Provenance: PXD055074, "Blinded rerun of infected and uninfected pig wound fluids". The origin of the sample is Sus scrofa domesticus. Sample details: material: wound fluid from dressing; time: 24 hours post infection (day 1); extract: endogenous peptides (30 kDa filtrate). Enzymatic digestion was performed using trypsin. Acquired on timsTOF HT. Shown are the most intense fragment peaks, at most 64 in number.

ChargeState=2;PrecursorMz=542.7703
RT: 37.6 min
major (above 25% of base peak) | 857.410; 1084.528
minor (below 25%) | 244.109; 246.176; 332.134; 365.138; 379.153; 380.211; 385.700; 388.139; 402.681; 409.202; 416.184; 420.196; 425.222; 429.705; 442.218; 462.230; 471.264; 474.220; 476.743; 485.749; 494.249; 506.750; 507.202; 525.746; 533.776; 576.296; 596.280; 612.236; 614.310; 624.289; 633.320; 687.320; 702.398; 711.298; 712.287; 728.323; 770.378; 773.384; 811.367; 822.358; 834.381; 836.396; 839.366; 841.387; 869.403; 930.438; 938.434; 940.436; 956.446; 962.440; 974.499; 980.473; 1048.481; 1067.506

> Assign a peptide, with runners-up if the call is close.
NLSHGSDQVK (0.99)

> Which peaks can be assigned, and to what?
857.410 [y(8)] | 770.378 [y(7)] | 633.320 [y(6)] | 485.749 [y(9)^2] | 938.434 [b(9)] | 839.366 [b(8)] | 576.296 [y(5)] | 533.776 [parent-H2O^2] | 711.298 [b(7)] | 476.743 [y(9)-H2O^2] | 385.700 [y(7)^2] | 471.264 [y(4)-H2O] | 596.280 [b(6)] | 811.367 [a(8)] | 420.196 [y(8)-H2O^2]

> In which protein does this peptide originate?
Hemoglobin subunit alpha (HBA, P01965), residues 47 to 56; number of other genes with the same peptide: 4.

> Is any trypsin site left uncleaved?
The peptide contains none.

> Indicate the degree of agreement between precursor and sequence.
The m/z calculates to 542.7727, so the error is -4.5 ppm.